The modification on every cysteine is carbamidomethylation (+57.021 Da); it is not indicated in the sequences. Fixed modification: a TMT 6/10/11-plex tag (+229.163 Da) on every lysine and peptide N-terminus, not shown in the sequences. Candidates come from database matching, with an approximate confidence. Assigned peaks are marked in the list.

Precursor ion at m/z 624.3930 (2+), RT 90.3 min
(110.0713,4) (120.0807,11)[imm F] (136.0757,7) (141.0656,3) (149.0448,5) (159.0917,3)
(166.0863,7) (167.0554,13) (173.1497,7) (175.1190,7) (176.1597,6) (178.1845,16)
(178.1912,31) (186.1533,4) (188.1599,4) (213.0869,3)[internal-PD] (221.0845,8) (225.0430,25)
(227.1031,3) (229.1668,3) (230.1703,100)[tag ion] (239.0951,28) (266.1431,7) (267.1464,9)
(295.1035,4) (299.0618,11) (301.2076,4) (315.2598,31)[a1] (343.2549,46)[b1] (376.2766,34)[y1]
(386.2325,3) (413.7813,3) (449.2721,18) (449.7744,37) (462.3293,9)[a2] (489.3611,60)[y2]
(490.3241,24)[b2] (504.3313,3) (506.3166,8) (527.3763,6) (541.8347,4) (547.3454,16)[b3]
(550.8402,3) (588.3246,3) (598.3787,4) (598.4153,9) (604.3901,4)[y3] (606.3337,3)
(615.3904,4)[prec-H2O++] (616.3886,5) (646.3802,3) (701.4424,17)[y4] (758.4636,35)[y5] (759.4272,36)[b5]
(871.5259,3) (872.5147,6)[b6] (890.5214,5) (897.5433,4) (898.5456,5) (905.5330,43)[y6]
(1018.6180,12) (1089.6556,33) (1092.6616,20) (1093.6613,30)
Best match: LFGPDLK (confidence 0.98)
Formula: C54[13C]8H100N10[15N]2O14
Precursor mass error: +1.9 ppm
Explained intensity: 52%
Protein: Alpha-2-antiplasmin (SERPINF2, P08697)
Protein's organism: Homo sapiens
Measured neutral mass: 1246.771 Da
Residues whose order the peaks leave open: none

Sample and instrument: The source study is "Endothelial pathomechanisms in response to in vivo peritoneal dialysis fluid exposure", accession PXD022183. Organism of origin: Homo sapiens. The sample was digested using trypsin. Spectra were recorded on Q Exactive using HCD fragmentation.